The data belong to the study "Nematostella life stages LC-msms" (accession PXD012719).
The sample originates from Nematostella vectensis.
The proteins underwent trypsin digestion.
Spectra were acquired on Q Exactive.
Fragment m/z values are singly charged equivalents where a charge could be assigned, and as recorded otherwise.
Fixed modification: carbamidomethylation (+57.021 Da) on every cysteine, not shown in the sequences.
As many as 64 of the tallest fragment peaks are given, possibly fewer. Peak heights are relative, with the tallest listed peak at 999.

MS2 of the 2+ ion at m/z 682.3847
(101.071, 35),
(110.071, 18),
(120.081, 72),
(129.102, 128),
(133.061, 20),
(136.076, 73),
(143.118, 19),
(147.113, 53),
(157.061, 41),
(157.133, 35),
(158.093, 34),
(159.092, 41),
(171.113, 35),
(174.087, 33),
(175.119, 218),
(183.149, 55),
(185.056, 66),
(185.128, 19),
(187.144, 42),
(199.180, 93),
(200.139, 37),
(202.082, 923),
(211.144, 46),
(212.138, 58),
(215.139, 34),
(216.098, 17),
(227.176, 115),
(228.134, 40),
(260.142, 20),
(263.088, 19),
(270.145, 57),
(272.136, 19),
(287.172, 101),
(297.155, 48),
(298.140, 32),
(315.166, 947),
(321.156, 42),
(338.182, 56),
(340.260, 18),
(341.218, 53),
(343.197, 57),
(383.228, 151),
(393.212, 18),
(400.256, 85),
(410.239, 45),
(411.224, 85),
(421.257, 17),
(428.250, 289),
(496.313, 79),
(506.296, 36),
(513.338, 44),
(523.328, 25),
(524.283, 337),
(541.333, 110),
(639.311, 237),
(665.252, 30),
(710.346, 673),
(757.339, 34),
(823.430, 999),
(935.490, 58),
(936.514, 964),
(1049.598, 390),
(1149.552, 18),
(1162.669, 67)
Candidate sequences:
- SNLLLLADSVYR: almost certain, 99%
PTMs: none
Bond coverage: 9 of 11
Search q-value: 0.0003
Organism: Nematostella vectensis
Order taken from the database: S1-N2, S9-V10
Labelled peaks:
y1+: 175.119
y2+: 338.182
y4+: 524.283
y5+: 639.311
y6+: 710.346
y7+: 823.430
y8+: 936.514
y9+: 1049.598
b2+: 202.082
b3+: 315.166
b4+: 428.250
b5+: 541.333
y1-NH3+: 158.093
y2-NH3+: 321.156
b2-NH3+: 185.056
b3-H2O+: 297.155
b3-NH3+: 298.140
b4-H2O+: 410.239
b4-NH3+: 411.224
b5-H2O+: 523.328
a2+: 174.087
a3+: 287.172
a4+: 400.256
a5+: 513.338
internal LA-CO: 157.133
internal LA: 185.128
internal LL-CO: 199.180
internal NL-CO: 200.139
internal LL: 227.176
internal NL: 228.134
internal LLL: 340.260
internal NLL: 341.218
imm(Y): 136.076